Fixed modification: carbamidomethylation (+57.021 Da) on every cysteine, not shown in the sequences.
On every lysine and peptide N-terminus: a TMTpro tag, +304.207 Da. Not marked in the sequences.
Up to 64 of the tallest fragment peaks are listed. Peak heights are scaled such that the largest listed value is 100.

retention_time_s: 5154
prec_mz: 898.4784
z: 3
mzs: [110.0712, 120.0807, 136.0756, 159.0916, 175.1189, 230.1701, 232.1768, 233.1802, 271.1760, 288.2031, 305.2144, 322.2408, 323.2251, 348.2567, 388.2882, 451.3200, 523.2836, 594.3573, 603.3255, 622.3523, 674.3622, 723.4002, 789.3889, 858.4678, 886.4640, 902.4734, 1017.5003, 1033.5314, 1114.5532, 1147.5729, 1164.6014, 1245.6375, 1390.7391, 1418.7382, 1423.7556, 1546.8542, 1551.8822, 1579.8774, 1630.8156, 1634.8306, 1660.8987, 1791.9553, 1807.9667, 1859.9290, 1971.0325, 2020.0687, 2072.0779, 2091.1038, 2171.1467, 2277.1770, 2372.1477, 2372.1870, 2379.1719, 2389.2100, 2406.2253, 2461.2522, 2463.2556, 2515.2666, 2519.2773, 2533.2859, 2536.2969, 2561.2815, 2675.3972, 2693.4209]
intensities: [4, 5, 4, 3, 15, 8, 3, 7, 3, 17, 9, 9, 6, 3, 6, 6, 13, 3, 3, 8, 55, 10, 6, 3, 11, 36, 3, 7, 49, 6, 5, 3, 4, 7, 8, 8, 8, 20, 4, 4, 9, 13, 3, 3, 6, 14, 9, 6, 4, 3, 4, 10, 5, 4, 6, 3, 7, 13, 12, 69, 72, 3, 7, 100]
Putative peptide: W[Dioxidation]VTYFNKPDIDAWELR
Certainty: 0.90
Mods: dioxidation on W1; Chemical formula: C114[13C]14H187N25[15N]4O34; Theoretical neutral mass: 2692.4146 Da; Mass error: -0.5 ppm; Backbone bonds with an ion: 15 of 15; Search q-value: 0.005
Peaks accounted for:
imm. F 120.0807
imm. Y 136.0756
imm. W 159.0916
y1 175.1189
y2-NH3 271.1760
y2 288.2031
tag ion 305.2144
b1 523.2836
a2 594.3573
y4 603.3255
b2 622.3523
y5 674.3622
b3 723.4002
y6 789.3889
a4 858.4678
b4 886.4640
y7 902.4734
y8 1017.5003
b5 1033.5314
y9 1114.5532
b6 1147.5729
y10 1546.8542
a7 1551.8822
b7 1579.8774
y11 1660.8987
b9 1791.9553
y12 1807.9667
y13 1971.0325
b11 2020.0687
y14 2072.0779
b12 2091.1038
y15 2171.1467
b13 2277.1770
b14-NH3 2389.2100
b14 2406.2253
precursor 2693.4209

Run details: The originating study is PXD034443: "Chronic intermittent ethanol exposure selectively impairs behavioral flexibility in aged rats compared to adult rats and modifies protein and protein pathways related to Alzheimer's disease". The sample material stems from Rattus norvegicus. Sample conditions: material: hippocampus; time: aged (70 weeks old at start); tmt mix: ethanol gavage and water gavage rats; fraction: 16. Protein cleavage by trypsin. Run on Q Exactive HF.